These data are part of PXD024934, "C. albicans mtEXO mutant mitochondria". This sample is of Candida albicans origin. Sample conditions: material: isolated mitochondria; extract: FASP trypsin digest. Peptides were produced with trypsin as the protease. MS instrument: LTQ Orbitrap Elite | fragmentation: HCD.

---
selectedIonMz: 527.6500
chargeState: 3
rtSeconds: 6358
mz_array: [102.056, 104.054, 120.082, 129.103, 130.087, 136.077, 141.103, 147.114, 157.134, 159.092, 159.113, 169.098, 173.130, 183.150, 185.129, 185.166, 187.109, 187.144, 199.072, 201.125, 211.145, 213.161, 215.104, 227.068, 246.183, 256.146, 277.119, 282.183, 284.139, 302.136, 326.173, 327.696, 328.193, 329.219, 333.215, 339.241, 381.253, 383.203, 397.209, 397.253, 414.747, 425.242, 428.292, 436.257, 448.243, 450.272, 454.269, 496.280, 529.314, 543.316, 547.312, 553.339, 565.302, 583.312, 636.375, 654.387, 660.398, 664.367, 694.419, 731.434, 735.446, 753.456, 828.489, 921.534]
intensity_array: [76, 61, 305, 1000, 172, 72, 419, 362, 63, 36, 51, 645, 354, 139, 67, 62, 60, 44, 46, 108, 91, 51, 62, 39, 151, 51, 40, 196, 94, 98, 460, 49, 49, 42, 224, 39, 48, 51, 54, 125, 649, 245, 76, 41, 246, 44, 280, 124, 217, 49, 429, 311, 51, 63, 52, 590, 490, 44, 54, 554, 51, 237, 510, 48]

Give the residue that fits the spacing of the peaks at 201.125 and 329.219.
Here the gap is 128.094, a match for lysine (K) with its residue mass of 128.095.

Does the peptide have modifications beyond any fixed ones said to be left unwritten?
No reportable modification.

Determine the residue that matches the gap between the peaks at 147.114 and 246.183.
That is a gap of 99.069, so it matches valine (V) (residue mass 99.068).

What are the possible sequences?
1) SIKPLDVPAIVDSVK (99%)

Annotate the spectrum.
y1 (147.11), y2 (246.18), y3 (333.22), y4 (448.24), y5 (547.31), y6 (660.40), y7 (731.43), y8 (828.49), y8++ (414.75), b2 (201.13), b3 (329.22), b6 (654.39), b6++ (327.70), b7 (753.46), y1-H2O (129.10), y1-NH3 (130.09), b6-H2O (636.38), b7-H2O (735.45), a2 (173.13), int. PA-CO (141.10), int. AI-CO (157.13), int. SV-CO (159.11), int. PA (169.10), int. PL-CO (183.15), int. AI (185.13), int. IV-CO (185.17), int. SV (187.11), int. PL (211.15), int. IV (213.16), int. DV (215.10), int. PAI (282.18), int. VDS (302.14), int. PLD (326.17), int. IKP (339.24), int. VPAI (381.25), int. PLDV (425.24), int. KPLD (454.27), int. PAIVD (496.28), int. PAIVDS (583.31)

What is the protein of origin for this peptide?
Pyruvate dehydrogenase E1 component subunit beta (PDB1, Q5A5V6), residues 290 to 304.